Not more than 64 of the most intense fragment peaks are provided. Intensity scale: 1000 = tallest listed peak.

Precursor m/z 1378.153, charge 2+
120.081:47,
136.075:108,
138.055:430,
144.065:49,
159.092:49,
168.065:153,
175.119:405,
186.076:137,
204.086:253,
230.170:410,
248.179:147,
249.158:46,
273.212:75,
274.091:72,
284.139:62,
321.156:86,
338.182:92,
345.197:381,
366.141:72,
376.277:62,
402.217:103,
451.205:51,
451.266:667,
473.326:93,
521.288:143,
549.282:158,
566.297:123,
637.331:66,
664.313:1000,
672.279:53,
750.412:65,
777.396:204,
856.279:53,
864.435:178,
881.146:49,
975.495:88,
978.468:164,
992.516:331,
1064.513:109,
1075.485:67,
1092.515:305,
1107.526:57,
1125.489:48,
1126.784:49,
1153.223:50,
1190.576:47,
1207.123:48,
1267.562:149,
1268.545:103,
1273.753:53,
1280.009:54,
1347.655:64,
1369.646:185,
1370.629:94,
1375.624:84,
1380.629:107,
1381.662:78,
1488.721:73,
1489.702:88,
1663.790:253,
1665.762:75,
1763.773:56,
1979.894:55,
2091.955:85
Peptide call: (+229.16)-DGFDISNNPWIC(+57.02)DQNLADLYR, probability 99%
Mods: a TMT 6/10/11-plex tag on the N-terminus and carbamidomethylation on C12
Calculated monoisotopic mass: 2754.2911 Da
Intensity explained: 71%
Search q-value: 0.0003
Protein: Leucine rich alpha-2-glycoprotein 1 (LRG1, A0AAA9TBW3)
Order taken from the database: P9-W10, Q14-N15
Peak labels: b4 664.313 | y3 451.266 | whole tag 230.170 | y1 175.119 | b1 345.197 | y8 992.516 | b8 1092.515 | y13 1663.790 | b5 777.396 | precursor-17^2 1369.646 | b6 864.435 | b7 978.468 | b3 549.282 | y10 1267.562 | a3 521.288 | y4 566.297 | a8 1064.513 | imm(Y) 136.075 | b2 402.217 | y2 338.182 | y8-17 975.495 | y2-17 321.156 | y17 2091.955 | b10 1375.624 | b11 1488.721 | b8-17 1075.485 | y5 637.331 | y6 750.412 | a10 1347.655 | PW internal 284.139 | y9 1107.526 | b13 1763.773 | PWIC(+57.02)D internal 672.279 | imm(W) 159.092 | imm(F) 120.081

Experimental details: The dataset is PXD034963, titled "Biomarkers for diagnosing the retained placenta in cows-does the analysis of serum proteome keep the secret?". Sample species: Bos taurus. The sample: material: serum; time: 12-24 h after calving; mixed groups: retained placenta and physiologic puerperium samples plus pooled internal standard. Digestion enzyme: trypsin. Note that the instrument was Q Exactive.